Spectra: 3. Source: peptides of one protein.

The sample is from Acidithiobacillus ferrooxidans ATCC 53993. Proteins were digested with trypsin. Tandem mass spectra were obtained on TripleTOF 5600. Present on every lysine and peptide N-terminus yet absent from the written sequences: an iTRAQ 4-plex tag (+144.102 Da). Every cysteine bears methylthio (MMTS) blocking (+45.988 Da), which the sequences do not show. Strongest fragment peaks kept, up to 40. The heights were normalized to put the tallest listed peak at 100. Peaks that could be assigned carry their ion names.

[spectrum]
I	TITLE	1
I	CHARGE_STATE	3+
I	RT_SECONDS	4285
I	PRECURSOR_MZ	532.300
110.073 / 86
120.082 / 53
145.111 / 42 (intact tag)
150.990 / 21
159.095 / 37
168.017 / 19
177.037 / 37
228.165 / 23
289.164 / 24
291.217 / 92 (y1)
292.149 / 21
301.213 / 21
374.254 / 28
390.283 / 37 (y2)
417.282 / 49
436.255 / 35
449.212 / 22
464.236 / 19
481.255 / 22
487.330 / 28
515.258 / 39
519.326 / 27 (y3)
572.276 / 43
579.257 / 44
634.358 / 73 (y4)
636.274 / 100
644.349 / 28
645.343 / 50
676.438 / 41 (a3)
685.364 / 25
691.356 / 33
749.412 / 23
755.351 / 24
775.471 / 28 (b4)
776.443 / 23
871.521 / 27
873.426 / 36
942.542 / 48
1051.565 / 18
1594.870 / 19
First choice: KTWAWDEVK - 0.99

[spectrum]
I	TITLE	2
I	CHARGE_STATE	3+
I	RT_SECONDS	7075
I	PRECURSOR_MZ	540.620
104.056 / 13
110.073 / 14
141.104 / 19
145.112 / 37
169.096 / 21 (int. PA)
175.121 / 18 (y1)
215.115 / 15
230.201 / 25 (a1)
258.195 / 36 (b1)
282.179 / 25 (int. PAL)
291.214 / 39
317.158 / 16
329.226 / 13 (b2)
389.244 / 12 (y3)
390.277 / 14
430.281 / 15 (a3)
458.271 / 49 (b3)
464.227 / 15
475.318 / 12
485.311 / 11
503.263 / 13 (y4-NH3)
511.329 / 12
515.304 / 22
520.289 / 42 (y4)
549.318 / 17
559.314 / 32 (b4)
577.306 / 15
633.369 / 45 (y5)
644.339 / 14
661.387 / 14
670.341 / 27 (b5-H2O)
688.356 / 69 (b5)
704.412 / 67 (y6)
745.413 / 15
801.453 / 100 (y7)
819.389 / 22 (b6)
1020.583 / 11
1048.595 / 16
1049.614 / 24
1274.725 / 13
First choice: IAETEMPALMTIR - 0.99

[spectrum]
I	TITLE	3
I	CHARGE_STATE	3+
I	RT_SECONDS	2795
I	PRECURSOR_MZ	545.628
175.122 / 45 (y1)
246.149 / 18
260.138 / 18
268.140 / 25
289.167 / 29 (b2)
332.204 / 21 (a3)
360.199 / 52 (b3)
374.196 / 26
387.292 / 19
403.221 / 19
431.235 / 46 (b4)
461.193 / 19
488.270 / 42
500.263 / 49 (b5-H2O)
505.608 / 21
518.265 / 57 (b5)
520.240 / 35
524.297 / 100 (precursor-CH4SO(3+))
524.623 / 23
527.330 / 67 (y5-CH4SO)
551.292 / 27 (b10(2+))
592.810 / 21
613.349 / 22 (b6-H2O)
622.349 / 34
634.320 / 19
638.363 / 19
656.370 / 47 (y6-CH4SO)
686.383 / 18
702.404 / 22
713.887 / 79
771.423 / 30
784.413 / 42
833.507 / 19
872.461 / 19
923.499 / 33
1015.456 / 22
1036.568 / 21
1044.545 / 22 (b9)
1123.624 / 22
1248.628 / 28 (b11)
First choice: GSAASLRQEGM(ox)IVR - 0.99

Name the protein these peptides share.
Adenosylhomocysteinase (ahcY, A0A2W1K676).

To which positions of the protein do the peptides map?
IAETEMPALMTIR (28-40), GSAASLRQEGMIVR (232-245), KTWAWDEVK (332-340).

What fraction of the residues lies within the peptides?
Of 468 residues, they cover 36 (8%).